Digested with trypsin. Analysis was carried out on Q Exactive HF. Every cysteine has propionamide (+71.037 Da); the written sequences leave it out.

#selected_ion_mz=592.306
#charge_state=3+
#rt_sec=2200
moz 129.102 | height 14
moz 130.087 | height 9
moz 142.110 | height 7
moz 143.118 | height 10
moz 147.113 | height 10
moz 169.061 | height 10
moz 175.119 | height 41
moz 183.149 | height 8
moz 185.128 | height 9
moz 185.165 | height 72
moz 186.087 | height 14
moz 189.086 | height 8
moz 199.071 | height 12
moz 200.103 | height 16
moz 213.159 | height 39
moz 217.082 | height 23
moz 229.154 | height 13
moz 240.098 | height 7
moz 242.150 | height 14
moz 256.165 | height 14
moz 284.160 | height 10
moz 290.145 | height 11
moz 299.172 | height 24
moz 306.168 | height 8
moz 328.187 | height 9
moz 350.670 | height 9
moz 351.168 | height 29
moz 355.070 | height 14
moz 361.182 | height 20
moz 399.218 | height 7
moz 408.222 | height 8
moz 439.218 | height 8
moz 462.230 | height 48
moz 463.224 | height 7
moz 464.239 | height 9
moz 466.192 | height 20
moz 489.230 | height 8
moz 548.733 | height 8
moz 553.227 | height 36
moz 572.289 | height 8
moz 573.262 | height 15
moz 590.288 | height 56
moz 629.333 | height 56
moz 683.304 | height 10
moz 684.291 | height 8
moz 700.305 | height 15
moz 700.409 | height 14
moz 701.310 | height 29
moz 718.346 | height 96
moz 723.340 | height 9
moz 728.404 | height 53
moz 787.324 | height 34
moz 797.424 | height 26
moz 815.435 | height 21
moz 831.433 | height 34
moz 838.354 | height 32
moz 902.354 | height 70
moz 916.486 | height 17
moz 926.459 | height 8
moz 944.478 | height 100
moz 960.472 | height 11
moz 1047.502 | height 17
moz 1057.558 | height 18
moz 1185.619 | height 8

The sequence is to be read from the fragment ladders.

The precursor is at m/z 592.306, its charge is 3+, and its neutral mass is 1773.896 Da.

y ladder, read from the C-terminal end, beginning with water plus a proton (19.018):
y1 175.119: +156.101 = R
y2 290.145: +115.026 = D
y3 361.182: +71.037 = A
y4 462.230: +101.048 = T
y5 590.288: +128.058 = Q
y6 718.346: +128.058 = Q
y7 831.433: +113.087 = L/I
y8 960.472: +129.039 = E
y9 1047.502: +87.030 = S
From the end of the y ladder to the whole peptide (MH+): 727.40 = a gap that this step does not resolve

b ions, from the N-terminus, starting at a proton (1.007):
b? 629.333: +628.326 = a gap that this step does not resolve
b? 728.404: +99.071 = V
b? 815.435: +87.031 = S
b? 944.478: +129.043 = E
b? 1057.558: +113.080 = L/I
b? 1185.619: +128.061 = Q

Partial sequence: <gap 628.326>VSELQQTADR. Read L as L or I.

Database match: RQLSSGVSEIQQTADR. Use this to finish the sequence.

628.326 Da is RQLSSG, whose residues add up to 628.329.
Its calculated mass is 1773.897 Da, and the precursor gives 1773.896.

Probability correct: 0.99
Matched peaks:
- 175.119: y1
- 189.086: int SE-CO
- 199.071: int SE-H2O
- 217.082: int SE
- 242.150: int QL
- 290.145: y2
- 306.168: b6-H2O²⁺
- 350.670: y6-H2O²⁺
- 361.182: y3
- 399.218: b8-H2O²⁺
- 408.222: b8²⁺
- 462.230: y4
- 573.262: y5-NH3
- 590.288: y5
- 629.333: b6
- 700.409: a7
- 718.346: y6
- 728.404: b7
- 797.424: b8-H2O
- 815.435: b8
- 831.433: y7
- 916.486: a9
- 926.459: b9-H2O
- 944.478: b9
- 960.472: y8
- 1047.502: y9
- 1057.558: b10
- 1185.619: b11